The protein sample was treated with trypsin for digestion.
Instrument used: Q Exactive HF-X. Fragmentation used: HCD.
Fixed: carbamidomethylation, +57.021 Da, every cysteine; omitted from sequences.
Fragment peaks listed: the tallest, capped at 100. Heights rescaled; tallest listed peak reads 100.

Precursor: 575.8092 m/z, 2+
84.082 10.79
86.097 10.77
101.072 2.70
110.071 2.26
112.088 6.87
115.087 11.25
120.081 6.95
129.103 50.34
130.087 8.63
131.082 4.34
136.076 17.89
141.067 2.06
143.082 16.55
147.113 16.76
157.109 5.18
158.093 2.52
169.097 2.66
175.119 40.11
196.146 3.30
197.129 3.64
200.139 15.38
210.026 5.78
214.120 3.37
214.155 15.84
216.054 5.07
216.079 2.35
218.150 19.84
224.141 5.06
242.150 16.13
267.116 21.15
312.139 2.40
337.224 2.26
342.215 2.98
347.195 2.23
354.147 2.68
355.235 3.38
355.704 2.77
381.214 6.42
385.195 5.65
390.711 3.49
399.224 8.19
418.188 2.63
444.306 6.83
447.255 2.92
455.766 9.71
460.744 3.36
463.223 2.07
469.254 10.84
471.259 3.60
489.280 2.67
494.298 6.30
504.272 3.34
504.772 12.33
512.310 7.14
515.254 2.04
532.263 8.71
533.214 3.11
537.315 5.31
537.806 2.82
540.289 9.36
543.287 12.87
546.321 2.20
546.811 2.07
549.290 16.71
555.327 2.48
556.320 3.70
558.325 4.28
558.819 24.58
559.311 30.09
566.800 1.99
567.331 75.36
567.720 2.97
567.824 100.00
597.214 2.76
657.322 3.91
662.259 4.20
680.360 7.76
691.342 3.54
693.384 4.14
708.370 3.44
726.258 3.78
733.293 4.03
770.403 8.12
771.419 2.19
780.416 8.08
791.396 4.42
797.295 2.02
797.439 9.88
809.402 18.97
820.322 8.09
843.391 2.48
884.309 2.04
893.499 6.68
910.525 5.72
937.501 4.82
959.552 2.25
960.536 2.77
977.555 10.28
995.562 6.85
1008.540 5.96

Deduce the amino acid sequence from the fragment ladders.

Converting the precursor at m/z 575.8092 (2+) to neutral mass gives 1149.604 Da.

y series | from C-terminus | start H2O + H+ (19.018):
y1 147.113: +128.095 = K
y2 218.150: +71.037 = A
y3 381.214: +163.064 = Y
y4 494.298: +113.084 = L/I
y ion 680.360: +186.062 = tentatively W, or A + D, or E + G, order unknown
y ion 809.402: +129.042 = E
y ion 937.501: +128.099 = K
y ion 1008.540: +71.039 = A
MH+ minus the last y ion: 142.07 = tentatively A + A

From a start of one proton (1.007), the b ions read from the N-terminal end:
b2 143.082: +142.075 = tentatively A + A
b3 214.120: +71.038 = A
b4 342.215: +128.095 = K
b5 471.259: +129.044 = E
b ion 657.322: +186.063 = tentatively W, or A + D, or E + G, order unknown
b ion 770.403: +113.081 = L/I
End of the b ladder to MH+ - H2O: 362.20 = a gap (residues unknown)

Together the steps give {142.075}AKE{186.063}LYAK, with each open stretch written as its mass. L is written for L/I.

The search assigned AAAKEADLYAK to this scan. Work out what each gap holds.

The gap of 142.075 is AA, calculated 142.074.
The gap of 186.063 is AD, calculated 186.064.
Its calculated mass is 1149.603 Da, and the precursor gives 1149.604.

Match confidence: almost certain, 99%
Fragment assignments:
147.113	y1
218.150	y2
381.214	y3
494.298	y4
680.360	y6
809.402	y7
937.501	y8
469.254	y8++
1008.540	y9
504.772	y9++
540.289	y10++
143.082	b2
214.120	b3
342.215	b4
471.259	b5
657.322	b7
770.403	b8
129.103	y1-H2O
130.087	y1-NH3
200.139	y2-H2O
791.396	y7-H2O
460.744	y8-NH3++
115.087	a2
566.800	precursor-H2O++
463.223	internal-ADLY
84.082	imm K-NH3
86.097	imm L/I
136.076	imm Y
Likely also present: QLISHEIRR [z=2] - y1 175.119, b2 242.150, b3 355.235, y3 444.306, b6 708.370, y6 797.439, y7 910.525, b8 977.555